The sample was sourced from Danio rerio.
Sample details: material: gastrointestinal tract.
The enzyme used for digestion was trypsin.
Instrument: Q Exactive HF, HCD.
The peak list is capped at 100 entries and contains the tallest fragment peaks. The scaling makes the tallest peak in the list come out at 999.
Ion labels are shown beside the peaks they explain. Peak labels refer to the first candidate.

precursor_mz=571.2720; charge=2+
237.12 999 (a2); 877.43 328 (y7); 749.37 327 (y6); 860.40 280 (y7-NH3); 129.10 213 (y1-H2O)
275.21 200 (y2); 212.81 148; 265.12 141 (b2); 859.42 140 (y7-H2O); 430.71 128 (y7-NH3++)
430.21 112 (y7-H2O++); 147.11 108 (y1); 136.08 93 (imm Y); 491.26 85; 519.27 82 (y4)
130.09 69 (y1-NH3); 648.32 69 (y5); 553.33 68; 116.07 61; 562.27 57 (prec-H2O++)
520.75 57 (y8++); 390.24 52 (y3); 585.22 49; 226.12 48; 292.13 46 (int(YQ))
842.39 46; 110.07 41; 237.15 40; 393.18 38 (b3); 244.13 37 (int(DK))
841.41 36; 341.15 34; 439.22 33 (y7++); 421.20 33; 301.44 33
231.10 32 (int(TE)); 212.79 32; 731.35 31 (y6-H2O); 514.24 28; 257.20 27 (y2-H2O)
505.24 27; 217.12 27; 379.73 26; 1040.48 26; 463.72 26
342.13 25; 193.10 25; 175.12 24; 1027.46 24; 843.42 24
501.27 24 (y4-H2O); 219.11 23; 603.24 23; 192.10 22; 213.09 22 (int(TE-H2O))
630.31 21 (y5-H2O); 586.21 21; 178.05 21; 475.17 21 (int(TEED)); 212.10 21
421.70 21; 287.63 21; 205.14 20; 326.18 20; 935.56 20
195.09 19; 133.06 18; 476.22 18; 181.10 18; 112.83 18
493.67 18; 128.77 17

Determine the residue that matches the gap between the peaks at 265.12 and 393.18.
That is a gap of 128.06, so it matches glutamine (Q) (residue mass 128.06).

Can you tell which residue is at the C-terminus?
K (lysine).

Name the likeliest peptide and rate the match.
TYQTEEDKK
Conf.: very strong

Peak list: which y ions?
y1, y2, y3, y4, y5, y6, y7 and y8.

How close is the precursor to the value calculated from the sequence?
From the calculated m/z, 571.2722, an error of -0.4 ppm follows.